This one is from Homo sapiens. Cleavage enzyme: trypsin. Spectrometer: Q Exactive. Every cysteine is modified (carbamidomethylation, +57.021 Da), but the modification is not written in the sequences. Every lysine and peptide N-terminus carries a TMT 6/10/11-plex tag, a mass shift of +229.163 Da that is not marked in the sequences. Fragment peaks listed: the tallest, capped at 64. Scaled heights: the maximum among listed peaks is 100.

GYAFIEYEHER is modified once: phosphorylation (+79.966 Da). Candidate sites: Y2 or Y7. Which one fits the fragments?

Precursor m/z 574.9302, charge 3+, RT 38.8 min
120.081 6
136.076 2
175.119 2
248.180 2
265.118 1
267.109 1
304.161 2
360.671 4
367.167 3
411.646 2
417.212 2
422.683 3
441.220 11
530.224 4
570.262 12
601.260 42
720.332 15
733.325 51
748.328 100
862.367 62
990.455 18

It is Y2, and not Y7, that fits y5 at 733.325, b4 at 748.328 and y6 at 862.367. The residue carrying it is Y2: GY[Phospho]AFIEYEHER.

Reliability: secure
Marked peaks:
- 120.081: immonium F
- 136.076: immonium Y
- 175.119: y1
- 267.109: int(EH)
- 304.161: y2
- 367.167: y5++
- 422.683: y6-H2O++
- 441.220: y3
- 530.224: b2
- 570.262: y4
- 601.260: b3
- 720.332: a4
- 733.325: y5
- 748.328: b4
- 862.367: y6
- 990.455: b6